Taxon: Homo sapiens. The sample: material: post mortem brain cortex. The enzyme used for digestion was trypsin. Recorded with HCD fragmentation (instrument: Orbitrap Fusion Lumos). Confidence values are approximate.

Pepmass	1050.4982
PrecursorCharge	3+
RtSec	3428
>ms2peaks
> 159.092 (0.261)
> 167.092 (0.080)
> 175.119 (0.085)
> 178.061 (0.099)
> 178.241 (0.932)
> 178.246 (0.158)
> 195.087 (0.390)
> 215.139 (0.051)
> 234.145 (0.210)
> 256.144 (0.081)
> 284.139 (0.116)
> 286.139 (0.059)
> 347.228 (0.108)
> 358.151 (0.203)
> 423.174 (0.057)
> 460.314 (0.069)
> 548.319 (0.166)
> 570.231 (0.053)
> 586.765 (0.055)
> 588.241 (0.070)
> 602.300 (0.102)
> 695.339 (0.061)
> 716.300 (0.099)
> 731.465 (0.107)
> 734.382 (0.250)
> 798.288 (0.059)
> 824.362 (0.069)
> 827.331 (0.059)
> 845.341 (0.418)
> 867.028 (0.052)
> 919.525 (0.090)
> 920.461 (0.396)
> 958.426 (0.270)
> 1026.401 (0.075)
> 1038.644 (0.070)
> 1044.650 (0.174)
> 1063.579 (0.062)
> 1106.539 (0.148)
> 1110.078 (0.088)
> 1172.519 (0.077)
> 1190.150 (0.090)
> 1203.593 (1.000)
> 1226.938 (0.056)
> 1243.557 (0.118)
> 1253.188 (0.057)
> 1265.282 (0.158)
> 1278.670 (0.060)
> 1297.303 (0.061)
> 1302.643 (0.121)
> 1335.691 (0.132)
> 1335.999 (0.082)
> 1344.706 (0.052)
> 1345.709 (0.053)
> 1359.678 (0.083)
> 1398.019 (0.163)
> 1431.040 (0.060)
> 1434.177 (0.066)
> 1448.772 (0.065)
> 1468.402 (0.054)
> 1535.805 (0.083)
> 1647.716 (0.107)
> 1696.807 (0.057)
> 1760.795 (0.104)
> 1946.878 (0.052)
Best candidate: LTM[Oxidation]FILDDHDSDLDLWPWWGEPIYR
Certainty: 0.90
Modified residues: oxidation on M3
Precursor mass error: +2.8 ppm
Intensity explained: 32%
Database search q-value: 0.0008
Neutral mass: 3148.473 Da
Order not fixed by the main ion series: L1-T2, M3-D14, G20-E21, P22-Y24
Annotated peaks: 159.09 W immonium | 175.12 y1+ | 215.14 b2+ | 548.32 y4+ | 602.30 y9++ | 695.34 y10++ | 734.38 y6+ | 824.36 b14++ | 920.46 y7+ | 1106.54 y8+ | 1203.59 y9+ | 1647.72 b14+ | 1696.81 b15-CH4SO+ | 1760.80 b15+ | 1946.88 b16+